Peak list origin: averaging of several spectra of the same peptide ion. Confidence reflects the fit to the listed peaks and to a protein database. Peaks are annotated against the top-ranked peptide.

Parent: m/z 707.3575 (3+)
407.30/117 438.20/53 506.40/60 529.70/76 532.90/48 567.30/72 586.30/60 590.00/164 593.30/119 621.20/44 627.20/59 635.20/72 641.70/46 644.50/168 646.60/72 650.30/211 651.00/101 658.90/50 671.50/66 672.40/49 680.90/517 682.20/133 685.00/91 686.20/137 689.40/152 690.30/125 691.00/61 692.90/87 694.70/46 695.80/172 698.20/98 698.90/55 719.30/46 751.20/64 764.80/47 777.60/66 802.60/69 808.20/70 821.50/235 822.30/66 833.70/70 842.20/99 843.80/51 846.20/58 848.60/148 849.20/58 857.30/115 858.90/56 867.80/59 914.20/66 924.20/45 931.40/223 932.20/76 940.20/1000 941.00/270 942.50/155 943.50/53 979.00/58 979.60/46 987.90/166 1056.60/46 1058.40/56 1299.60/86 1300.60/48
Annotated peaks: 407.30 = y3 +IM(ox)K, 506.40 = y4 +V, 593.30 = y5 +S, 821.50 = y7 +LD, 532.90 = y9²⁺ +NE, 590.00 = y10²⁺ +N, 777.60 = y13²⁺ +DFI, 842.20 = y14²⁺ +E, 940.20 = y16²⁺ +PV, 438.20 = b5, 567.30 = b6 +E, 682.20 = b7 +D, 942.50 = b9 +FI, 1056.60 = b10 +N, 1299.60 = b12 +NE, 650.30 = b12²⁺, 857.30 = b16²⁺, 848.60 = b16-H2O²⁺, 931.40 = y16-NH3²⁺ or y16-H2O²⁺, 943.50 = b9 isotope, 1300.60 = b12 isotope
Top hit: GALPVEDFINNELDSVIM(ox)K
Est. probability: 0.99
Backbone bonds with an ion: 10 of 18
From protein: NURS complex subunit pir2 (pir2, O94326)
Position in protein: 450-468
Organism: Schizosaccharomyces pombe
Order not shown by the fragments: G1-L3, P4-V5, F8-I9, N11-E12, L13-D14, I17-K19

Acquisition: Sample origin: Schizosaccharomyces pombe. The technique used to fragment the peptides was CID. Fragment tolerance: 0.5 m/z.